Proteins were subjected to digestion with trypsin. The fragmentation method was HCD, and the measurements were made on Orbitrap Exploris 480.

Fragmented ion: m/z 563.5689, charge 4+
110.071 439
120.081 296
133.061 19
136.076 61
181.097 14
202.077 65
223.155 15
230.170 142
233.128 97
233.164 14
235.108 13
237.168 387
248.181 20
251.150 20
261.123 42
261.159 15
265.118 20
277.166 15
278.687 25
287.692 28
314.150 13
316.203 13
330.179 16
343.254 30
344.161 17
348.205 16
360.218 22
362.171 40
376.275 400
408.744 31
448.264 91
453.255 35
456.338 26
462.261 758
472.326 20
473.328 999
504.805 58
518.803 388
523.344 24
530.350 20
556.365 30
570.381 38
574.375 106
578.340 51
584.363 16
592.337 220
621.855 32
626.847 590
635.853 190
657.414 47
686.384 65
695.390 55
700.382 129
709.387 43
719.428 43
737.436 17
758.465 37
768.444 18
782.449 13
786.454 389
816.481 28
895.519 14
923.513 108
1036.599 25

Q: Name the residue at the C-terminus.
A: K, lysine.

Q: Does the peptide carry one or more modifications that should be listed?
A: Yes, list a TMT 6/10/11-plex tag on the N-terminus and a TMT 6/10/11-plex tag on K15.

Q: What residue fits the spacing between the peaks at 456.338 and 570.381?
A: For a gap of 114.043, the match is asparagine (N), with residue mass 114.043.

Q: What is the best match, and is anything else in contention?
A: [TMT6plex]-LINSEHLFSFPYTPK[TMT6plex]
Match probability: 99%
Runners-up: -

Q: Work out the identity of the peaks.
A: 473.33 (y2), 462.26 (b6++), 626.85 (b9-H2O++), 110.07 (Imm-H), 376.28 (y1), 786.45 (b5), 518.80 (b7++), 237.17 (y2++), 120.08 (Imm-F), 592.34 (b8++), 635.85 (b9++), 230.17 (intact tag), 700.38 (b10-H2O++), 923.51 (b6), 574.38 (y3), 233.13 (internal PY-CO), 136.08 (Imm-Y), 657.41 (b4), 719.43 (y4-H2O), 709.39 (b10++), 261.12 (internal PY), 362.17 (internal PYT), 570.38 (b3), 758.47 (a5), 453.26 (b6-H2O++), 408.74 (y5-H2O++), 343.25 (b1), 556.37 (y3-H2O), 816.48 (y5-H2O), 287.69 (y3++), 456.34 (b2), 278.69 (y3-H2O++), 1036.60 (b7), 360.22 (y4-H2O++), 265.12 (internal YT), 251.15 (internal HL), 768.44 (b5-H2O), 737.44 (y4), 344.16 (internal PYT-H2O), 223.16 (internal HL-CO), 261.16 (internal LF), 895.52 (a6), 233.16 (internal LF-CO), 235.11 (internal FS)

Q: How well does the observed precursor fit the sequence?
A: Computed m/z 563.5686, giving +0.5 ppm error.

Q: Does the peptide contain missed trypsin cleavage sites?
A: It has none.

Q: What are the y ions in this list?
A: y1, y2, y3 and y4.